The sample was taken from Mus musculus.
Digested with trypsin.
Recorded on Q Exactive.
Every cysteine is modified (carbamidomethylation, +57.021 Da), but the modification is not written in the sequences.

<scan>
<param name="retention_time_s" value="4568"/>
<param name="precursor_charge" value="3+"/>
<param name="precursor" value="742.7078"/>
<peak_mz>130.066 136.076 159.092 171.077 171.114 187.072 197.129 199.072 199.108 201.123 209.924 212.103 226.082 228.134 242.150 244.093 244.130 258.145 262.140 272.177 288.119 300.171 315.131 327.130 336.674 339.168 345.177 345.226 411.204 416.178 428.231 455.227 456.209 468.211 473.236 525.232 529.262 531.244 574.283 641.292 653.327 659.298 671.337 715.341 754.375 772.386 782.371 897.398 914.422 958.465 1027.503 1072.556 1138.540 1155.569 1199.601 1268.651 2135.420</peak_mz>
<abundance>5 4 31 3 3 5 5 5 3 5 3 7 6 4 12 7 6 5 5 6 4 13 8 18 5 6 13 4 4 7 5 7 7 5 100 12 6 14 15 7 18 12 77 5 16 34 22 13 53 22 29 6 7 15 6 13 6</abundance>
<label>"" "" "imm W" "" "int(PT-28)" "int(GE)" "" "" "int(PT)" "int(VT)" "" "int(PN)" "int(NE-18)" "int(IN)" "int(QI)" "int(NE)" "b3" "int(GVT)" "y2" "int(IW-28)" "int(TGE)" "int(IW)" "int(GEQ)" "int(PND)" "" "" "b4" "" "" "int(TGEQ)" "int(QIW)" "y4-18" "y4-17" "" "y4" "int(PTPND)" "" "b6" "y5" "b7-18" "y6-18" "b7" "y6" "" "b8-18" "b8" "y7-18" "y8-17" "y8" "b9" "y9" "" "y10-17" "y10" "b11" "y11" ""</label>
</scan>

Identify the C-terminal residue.
Lysine, written K.

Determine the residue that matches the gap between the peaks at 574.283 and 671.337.
Gap: 97.054 | Match: proline (P) | Residue mass: 97.053

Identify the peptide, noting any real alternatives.
SGVTGEQIWLQINEPTPNDK (near certain, 99%)

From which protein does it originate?
Myomesin-1 (Myom1, Q62234), residues 1489 to 1508.